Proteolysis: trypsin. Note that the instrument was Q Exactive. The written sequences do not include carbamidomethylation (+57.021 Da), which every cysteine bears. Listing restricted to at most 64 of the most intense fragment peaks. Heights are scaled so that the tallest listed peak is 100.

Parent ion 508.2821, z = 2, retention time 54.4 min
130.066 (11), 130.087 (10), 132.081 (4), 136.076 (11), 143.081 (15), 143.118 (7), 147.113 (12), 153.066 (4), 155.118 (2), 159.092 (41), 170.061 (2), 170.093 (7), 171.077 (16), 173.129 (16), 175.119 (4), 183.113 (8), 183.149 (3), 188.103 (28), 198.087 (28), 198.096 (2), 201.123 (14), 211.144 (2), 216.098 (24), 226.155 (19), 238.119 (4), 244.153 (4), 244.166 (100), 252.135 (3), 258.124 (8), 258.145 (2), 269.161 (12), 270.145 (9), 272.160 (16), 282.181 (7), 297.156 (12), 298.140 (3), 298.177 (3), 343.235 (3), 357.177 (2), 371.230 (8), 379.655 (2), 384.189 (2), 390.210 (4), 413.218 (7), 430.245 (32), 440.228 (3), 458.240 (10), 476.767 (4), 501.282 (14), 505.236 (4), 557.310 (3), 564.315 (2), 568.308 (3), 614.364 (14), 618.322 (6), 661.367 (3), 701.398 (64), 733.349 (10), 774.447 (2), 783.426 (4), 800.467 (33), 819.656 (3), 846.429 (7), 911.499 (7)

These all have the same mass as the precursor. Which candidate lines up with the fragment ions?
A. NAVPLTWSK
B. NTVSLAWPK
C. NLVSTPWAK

B fits best. A count of matched b and y ions gives 1 for A, 8 for B and 2 for C.

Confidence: 99%
Annotation: y1 = 147.113, y2 = 244.166, y3 = 430.245, y4 = 501.282, y5 = 614.364, y6 = 701.398, y7 = 800.467, b2 = 216.098, y1-NH3 = 130.087, y2-H2O = 226.155, y3-NH3 = 413.218, b2-H2O = 198.087, b3-H2O = 297.156, b3-NH3 = 298.140, b4-H2O = 384.189, b6-H2O = 568.308, a2 = 188.103, internal-TV-CO = 173.129, internal-TV-H2O = 183.113, internal-TV = 201.123, internal-AW = 258.124, internal-SLA = 272.160, internal-VSLA = 371.230, internal-SLAW = 458.240, immonium W = 159.092